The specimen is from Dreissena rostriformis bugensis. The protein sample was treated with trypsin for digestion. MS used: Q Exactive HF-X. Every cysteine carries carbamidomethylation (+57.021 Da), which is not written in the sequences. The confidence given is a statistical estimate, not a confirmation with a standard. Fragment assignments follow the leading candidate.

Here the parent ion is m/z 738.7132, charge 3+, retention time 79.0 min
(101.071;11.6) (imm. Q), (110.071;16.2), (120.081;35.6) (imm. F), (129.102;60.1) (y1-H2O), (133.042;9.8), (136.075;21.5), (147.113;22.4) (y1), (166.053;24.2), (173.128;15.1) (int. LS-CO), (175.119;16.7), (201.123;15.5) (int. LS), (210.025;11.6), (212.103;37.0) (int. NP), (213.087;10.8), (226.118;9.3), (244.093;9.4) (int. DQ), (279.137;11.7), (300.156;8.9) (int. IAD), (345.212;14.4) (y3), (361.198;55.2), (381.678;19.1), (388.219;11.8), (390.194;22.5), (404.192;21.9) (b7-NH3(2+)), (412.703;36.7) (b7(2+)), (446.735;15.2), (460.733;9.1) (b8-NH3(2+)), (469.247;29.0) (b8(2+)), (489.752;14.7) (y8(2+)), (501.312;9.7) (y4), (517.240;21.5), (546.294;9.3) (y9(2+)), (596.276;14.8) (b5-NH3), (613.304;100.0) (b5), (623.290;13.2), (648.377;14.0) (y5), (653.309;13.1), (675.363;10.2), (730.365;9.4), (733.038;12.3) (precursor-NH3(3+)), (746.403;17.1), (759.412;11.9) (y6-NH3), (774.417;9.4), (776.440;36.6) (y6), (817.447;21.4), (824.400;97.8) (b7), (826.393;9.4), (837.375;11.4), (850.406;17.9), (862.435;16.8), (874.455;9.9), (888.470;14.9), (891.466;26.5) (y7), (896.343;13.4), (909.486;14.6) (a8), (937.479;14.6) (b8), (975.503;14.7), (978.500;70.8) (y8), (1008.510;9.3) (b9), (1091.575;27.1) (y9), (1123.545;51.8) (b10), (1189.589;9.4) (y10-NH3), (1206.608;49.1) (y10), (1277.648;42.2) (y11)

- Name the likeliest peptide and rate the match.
  LRDNNPNIADLSDQFRPTK [confident, 99%]

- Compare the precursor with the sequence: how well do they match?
  Using the theoretical m/z of 738.7136, one obtains an error of -0.5 ppm.